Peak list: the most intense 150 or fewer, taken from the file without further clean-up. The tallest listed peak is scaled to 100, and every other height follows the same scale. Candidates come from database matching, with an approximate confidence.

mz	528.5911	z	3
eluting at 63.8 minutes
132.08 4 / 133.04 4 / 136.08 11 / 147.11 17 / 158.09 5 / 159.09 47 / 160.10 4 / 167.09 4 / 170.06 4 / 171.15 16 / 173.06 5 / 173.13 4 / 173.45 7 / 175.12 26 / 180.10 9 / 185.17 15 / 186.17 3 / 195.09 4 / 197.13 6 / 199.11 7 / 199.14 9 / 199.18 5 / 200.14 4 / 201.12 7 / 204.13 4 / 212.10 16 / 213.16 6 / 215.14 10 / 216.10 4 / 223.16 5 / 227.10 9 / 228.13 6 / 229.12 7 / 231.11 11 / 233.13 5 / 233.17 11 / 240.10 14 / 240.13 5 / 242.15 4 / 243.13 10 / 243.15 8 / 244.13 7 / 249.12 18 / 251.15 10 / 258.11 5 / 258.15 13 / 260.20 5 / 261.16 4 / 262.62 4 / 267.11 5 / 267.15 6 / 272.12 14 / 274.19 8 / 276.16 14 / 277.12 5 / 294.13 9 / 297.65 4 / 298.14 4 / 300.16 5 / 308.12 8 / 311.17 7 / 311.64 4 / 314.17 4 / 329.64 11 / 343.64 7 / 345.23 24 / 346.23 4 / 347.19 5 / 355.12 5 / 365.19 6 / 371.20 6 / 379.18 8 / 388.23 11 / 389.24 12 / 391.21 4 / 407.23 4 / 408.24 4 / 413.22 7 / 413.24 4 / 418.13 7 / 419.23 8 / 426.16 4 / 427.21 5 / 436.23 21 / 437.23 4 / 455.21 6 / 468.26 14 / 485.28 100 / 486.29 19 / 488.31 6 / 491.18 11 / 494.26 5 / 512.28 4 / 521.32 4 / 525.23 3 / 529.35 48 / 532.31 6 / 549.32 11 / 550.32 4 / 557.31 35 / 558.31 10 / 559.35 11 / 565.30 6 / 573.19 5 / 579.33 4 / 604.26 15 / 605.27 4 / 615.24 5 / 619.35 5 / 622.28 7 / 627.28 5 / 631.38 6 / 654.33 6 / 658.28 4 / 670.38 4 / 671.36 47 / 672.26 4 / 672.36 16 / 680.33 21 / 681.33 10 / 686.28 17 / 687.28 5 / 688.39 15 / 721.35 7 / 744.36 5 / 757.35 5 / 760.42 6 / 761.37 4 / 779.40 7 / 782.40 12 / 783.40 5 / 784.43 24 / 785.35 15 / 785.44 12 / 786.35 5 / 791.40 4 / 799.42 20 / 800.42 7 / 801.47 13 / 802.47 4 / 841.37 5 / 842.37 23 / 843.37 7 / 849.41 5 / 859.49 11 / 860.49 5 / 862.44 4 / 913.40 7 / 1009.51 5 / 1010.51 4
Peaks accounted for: 175.12 = y1; 274.19 = y2; 388.23 = y3; 485.28 = y4; 243.15 = y4^2; 671.36 = y5; 799.42 = y6; 455.21 = b4; 615.24 = b5; 308.12 = b5^2; 686.28 = b6; 343.64 = b6^2; 785.35 = b7; 913.40 = b8; 158.09 = y1-17; 371.20 = y3-17; 468.26 = y4-17; 654.33 = y5-17; 782.40 = y6-17; 197.13 = b2-64; 391.21 = b4-64; 622.28 = b6-64; 721.35 = b7-64; 849.41 = b8-64; 233.13 = a2; 427.21 = a4; 658.28 = a6; 757.35 = a7; 311.17 = int(PNV); 355.12 = int(GHC(+57.02)); 426.16 = int(GHC(+57.02)A); 133.04 = imm. C(cam); 159.09 = imm. W; 160.10 = imm. W 13C; 486.29 = y4 13C; 672.36 = y5 13C; 687.28 = b6 13C; 783.40 = y6-17 13C; 786.35 = b7 13C; 800.42 = y6 13C
Sequence: LM(+15.99)GHC(+57.02)AVQWPNVR (99%)
Modifications: oxidation on M2 and carbamidomethylation on C5; Monoisotopic mass: 1582.7497 Da; Precursor mass error: +1.1 ppm; Bonds covered: 9 of 12; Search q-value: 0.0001; Species: Fusobacterium nucleatum; Order not fixed by the main ion series: L1-H4

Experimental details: The sample was sourced from Fusobacterium nucleatum subsp. nucleatum ATCC 23726. Conditions of this sample: strain: ATCC 23726; material: cells; genome: NZ_CP028109.1. Digested with trypsin. MS2 spectra: HCD, acquired on Orbitrap Fusion.